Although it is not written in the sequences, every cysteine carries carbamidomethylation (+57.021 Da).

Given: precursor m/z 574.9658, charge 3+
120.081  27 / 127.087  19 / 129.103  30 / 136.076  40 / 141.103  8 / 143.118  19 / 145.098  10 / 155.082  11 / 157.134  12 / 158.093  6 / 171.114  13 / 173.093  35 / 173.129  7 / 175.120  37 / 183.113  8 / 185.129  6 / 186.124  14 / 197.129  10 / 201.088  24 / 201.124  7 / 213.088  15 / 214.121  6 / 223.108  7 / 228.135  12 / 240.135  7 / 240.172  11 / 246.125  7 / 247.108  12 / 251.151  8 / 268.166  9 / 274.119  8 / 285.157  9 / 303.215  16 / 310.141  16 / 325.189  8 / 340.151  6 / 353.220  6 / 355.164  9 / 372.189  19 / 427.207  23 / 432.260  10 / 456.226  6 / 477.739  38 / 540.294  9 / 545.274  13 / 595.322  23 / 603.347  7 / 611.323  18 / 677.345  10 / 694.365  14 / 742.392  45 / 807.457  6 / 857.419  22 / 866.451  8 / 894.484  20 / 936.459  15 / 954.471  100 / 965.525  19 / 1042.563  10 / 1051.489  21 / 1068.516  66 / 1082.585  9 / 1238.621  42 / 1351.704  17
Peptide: AEK[Carbamyl]LGINPDFYEKR
Certainty: highly likely, 90%
Modifications: carbamylation on K3
Formula: C77H119N21O24
Calculated mass: 1721.8737 Da
Backbone bonds with an ion: 11 of 13
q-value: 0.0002
From protein: Lon protease (lon, A0A7H8UKE8)
Location: 649-662
Species: Enterobacter cloacae
Assignments: 120.081 is imm. F | 136.076 is imm. Y | 143.118 is int LG-CO | 158.093 is y1-NH3 | 171.114 is int LG | 173.093 is a2 | 175.120 is y1 | 201.088 is b2 | 213.088 is int PD | 228.135 is int IN | 285.157 is int GIN | 303.215 is y2 | 325.189 is int INP | 355.164 is b3-NH3 | 372.189 is b3 | 432.260 is y3 | 477.739 is y7++ | 595.322 is y4 | 742.392 is y5 | 857.419 is y6 | 936.459 is y7-H2O | 954.471 is y7 | 1051.489 is y8-NH3 | 1068.516 is y8 | 1238.621 is y10 | 1351.704 is y11

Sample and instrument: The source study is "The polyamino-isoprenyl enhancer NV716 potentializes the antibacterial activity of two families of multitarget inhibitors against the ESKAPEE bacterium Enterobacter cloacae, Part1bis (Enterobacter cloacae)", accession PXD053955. The sample originates from Enterobacter cloacae. Experimental condition: strain: ATCC 23355; material: cell lysate; extract: streptavidin enrichment of click-labelled proteins. Proteins were proteolysed with trypsin. Spectrometer: Q Exactive Plus. The software merged each recognised isotope cluster into one peak at charge 1.